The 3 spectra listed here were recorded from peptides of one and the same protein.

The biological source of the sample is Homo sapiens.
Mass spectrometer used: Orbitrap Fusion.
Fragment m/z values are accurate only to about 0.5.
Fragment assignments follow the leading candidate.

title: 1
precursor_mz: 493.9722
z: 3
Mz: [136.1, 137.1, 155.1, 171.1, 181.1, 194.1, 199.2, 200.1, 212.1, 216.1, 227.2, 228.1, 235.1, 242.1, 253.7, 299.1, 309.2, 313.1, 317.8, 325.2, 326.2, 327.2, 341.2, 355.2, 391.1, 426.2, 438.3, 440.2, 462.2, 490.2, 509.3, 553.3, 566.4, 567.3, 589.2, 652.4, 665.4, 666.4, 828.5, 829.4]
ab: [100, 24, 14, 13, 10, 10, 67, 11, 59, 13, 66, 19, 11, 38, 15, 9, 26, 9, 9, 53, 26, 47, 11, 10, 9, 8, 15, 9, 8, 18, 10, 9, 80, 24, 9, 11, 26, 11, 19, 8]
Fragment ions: imm. Y (136.1); y1 (155.1); y2-H2O (194.1); a2 (199.2); y2 (212.1); b2 (227.2); y3 (325.2); y4 (438.3); y5 (509.3); y6 (566.4); y6 M+1 (567.3); b6 (652.4); y7 (665.4); y7 M+1 (666.4); y8 (828.5); y8 M+1 (829.4)
Potential peptides:
- LLVPTQYVGAIIGK[Label:13C(6)15N(2)] (99%)

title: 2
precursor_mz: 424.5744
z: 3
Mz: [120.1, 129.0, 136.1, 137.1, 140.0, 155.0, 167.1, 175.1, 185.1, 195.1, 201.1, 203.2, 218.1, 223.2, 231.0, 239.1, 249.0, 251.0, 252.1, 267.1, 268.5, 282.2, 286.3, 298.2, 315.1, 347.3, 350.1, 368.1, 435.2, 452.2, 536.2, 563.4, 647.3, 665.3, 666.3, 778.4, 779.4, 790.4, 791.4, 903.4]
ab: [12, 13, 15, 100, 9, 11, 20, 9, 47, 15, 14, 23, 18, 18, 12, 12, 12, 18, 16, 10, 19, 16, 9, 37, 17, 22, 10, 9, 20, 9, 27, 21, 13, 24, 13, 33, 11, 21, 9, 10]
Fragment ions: y1-H2O (167.1); y1 (185.1); y3++ (218.1); a2 (231.0); y2 (298.2); y3 (435.2); y4 (536.2); y5-H2O (647.3); y5 (665.3); y5 M+1 (666.3); y6 (778.4); y6 M+1 (779.4)
Potential peptides:
- EEVK[Label:13C(6)15N(2)]LETHIR[Label:13C(6)15N(4)] (99%)

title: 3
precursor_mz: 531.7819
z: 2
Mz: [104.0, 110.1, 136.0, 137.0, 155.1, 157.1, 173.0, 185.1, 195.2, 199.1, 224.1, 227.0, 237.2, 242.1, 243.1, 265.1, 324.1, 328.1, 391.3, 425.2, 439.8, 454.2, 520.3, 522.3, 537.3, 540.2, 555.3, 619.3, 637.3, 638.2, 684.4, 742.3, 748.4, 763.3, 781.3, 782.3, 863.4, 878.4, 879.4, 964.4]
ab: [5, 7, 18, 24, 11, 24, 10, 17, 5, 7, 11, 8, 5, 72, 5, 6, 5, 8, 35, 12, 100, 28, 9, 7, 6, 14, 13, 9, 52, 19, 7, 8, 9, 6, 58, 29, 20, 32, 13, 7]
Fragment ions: y1-H2O (137.0); y1 (155.1); a2 (157.1); b2 (185.1); y2-H2O (224.1); y2 (242.1); b3-NH3 (265.1); y7++ (391.3); y8++ (439.8); y4 (454.2); y5-H2O (537.3); y5 (555.3); y6 (684.4); y7-H2O (763.3); y7 (781.3); y7 M+1 (782.3); y8 (878.4); y8 M+1 (879.4)
Potential peptides:
- IAPPETPDSK[Label:13C(6)15N(2)] (99%)

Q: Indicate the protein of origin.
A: Insulin-like growth factor 2 mRNA-binding protein 1 (IGF2BP1, Q9NZI8).

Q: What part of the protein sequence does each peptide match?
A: LLVPTQYVGAIIGK (200-213), IAPPETPDSK (441-450), EEVKLETHIR (484-493).

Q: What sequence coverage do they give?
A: Sequence coverage is 6% (34 of 577 residues).